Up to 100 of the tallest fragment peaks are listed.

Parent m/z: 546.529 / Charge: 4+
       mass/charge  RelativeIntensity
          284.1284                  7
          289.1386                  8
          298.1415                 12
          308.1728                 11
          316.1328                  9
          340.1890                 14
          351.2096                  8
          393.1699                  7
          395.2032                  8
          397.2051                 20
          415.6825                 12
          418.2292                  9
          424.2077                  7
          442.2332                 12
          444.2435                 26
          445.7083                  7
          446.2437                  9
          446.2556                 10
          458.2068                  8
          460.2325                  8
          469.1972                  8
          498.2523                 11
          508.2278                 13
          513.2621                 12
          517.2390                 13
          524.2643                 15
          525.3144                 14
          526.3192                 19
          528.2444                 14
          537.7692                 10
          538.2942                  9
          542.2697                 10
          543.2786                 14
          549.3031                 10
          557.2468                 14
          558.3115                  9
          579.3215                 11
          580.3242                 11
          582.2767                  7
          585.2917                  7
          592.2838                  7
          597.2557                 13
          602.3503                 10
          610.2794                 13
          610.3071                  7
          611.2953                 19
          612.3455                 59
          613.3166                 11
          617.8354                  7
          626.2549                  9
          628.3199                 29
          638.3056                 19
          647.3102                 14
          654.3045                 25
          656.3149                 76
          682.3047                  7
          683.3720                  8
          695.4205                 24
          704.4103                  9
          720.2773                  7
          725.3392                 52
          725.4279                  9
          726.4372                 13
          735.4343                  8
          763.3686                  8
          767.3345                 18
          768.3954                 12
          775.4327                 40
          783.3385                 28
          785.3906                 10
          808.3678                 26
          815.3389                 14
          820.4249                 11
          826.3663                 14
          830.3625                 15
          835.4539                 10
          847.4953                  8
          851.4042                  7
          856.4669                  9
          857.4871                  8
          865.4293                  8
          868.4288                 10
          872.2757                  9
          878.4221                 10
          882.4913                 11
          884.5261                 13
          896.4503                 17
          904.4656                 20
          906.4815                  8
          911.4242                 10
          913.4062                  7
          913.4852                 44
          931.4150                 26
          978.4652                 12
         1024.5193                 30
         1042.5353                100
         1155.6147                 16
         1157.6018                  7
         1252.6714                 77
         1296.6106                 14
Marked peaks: 525.3144 -> y4 | 612.3455 -> y5 | 725.4279 -> y6 | 856.4669 -> y7 | 913.4852 -> y8 | 1042.5353 -> y9 | 1155.6147 -> y10 | 1252.6714 -> y11 | 418.2292 -> y11+++ | 308.1728 -> b3 | 395.2032 -> b4 | 542.2697 -> b5 | 656.3149 -> b6 | 830.3625 -> b7 | 415.6825 -> b7++ | 931.4150 -> b8 | 896.4503 -> y8-NH3 | 1024.5193 -> y9-H2O | 513.2621 -> y9-NH3++ | 617.8354 -> y11-H2O++ | 524.2643 -> b5-H2O | 638.3056 -> b6-H2O | 913.4062 -> b8-H2O | 628.3199 -> a6 | 340.1890 -> int(PIE) | 397.2051 -> int(PIEG) | 528.2444 -> int(PIEGM)
Peptide: VAHSFNC(pam)TPIEGMLSHQLK (confident, 99%)
Calculated mass: 2182.0663 Da; Explained intensity: 43%; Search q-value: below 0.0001; Protein match: Proliferation-associated protein 2G4 (PA2G4, Q9UQ80); Residues: 173-191; Order taken from the database: V1-H3, H16-K19

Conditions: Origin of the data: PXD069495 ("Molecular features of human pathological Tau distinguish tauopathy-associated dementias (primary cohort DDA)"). Biological source: Homo sapiens. Sample conditions: material: cerebral cortex; clinical group: chronic traumatic encephalopathy; extract: sarkosyl-insoluble fraction. Cleavage enzyme: trypsin. The mass spectrometer used for acquisition was timsTOF Pro.